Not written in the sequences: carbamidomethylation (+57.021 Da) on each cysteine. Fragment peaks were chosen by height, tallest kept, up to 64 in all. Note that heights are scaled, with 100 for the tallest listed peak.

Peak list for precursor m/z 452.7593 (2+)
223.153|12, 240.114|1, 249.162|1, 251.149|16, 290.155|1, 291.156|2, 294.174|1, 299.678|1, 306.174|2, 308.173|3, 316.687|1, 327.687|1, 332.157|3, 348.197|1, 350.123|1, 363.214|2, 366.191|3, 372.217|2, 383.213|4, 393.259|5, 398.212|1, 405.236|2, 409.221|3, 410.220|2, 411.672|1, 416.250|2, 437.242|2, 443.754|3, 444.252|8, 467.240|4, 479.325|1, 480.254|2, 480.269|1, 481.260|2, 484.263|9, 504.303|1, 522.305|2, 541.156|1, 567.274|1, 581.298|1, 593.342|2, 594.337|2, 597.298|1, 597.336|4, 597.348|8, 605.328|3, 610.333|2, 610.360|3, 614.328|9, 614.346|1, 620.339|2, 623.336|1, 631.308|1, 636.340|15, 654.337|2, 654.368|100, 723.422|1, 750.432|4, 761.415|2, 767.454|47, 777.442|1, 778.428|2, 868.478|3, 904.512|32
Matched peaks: y3 +HAR 383.213 | y4 +T 484.263 | y5 +L 597.348 | y6 +G 654.368 | y6 2+ 327.687 | y7 +L 767.454 | b2 +HL 251.149 | b3 +G 308.173 | b5 +LT 522.305 | y3-NH3 366.191 | y4-NH3 467.240 | y7-NH3 750.432 | a2 223.153 | precursor-H2O 2+ 443.754 | precursor-NH3 2+ 444.252 | precursor 904.512 | internal GLTH 409.221
Potential peptides:
* HLGLTHAR, 0.99
Monoisotopic mass: 903.5039 Da | Mass error: +0.2 ppm | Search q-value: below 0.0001 | From protein: FtsZ-localized protein C (fzlC, A0A0H3C3S1) | Taxon: Caulobacter vibrioides | Precursor neutral mass: 903.504 Da

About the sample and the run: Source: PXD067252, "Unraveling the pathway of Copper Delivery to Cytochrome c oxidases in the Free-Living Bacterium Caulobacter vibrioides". The sample under study is from Caulobacter vibrioides NA1000. Sample conditions: strain: NA1000; material: whole cells. Protease: trypsin. What were the spectra measured on? timsTOF Pro.